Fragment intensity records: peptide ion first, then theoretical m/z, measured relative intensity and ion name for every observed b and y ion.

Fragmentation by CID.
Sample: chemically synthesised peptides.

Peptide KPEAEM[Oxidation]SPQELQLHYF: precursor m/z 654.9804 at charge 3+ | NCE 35
<pre>
226.155 8 b2
278.142 1 b5++
290.150 1 y4++
329.150 11 y2
351.660 1 b6++
354.179 3 y5++
355.198 14 b3
395.176 4 b7++
410.721 3 y6++
426.235 3 b4
443.702 7 b8++
466.208 22 y3
475.243 7 y7++
507.732 23 b9++
539.272 1 y8++
555.277 8 b5
572.253 100 b10++
579.293 38 y4
587.798 59 y9++
628.795 32 b11++
631.314 10 y10++
692.824 31 b12++
702.313 7 b6
704.832 1 y11++
707.351 41 y5
749.366 25 b13++
789.345 36 b7
817.896 40 b14++
820.435 34 y6
869.393 3 y14++
886.398 5 b8
899.427 46 b15++
917.919 2 y15++
949.478 24 y7
1014.456 6 b9
1077.536 2 y8
1143.499 29 b10
1174.589 4 y9
1256.583 4 b11
1261.621 2 y10
</pre>

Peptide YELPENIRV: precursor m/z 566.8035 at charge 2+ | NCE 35
<pre>
251.161 1 y4++
274.187 4 y2
293.113 62 b2
364.208 9 y6++
387.271 2 y3
406.197 31 b3
420.751 38 y7++
485.272 1 y8++
501.314 3 y4
503.250 1 b4
508.264 9 b8++
630.357 3 y5
632.293 1 b5
727.410 100 y6
746.336 1 b6
840.494 33 y7
859.420 3 b7
969.536 1 y8
1015.521 1 b8
</pre>

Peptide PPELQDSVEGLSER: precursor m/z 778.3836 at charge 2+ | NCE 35
<pre>
304.162 3 y2
324.155 12 b3
391.194 19 y3
395.209 1 y7++
437.239 13 b4
496.238 5 y9++
504.278 8 y4
560.267 26 y10++
561.299 72 y5
565.298 18 b5
616.810 2 y11++
680.325 70 b6
681.331 27 y12++
690.342 40 y6
729.857 96 y13++
767.357 7 b7
789.410 15 y7
866.425 5 b8
876.442 100 y8
991.469 46 y9
995.468 23 b9
1052.490 3 b10
1119.528 30 y10
1165.573 10 b11
1232.612 32 y11
1252.606 3 b12
1361.654 10 y12
1381.648 9 b13
1458.707 11 y13
</pre>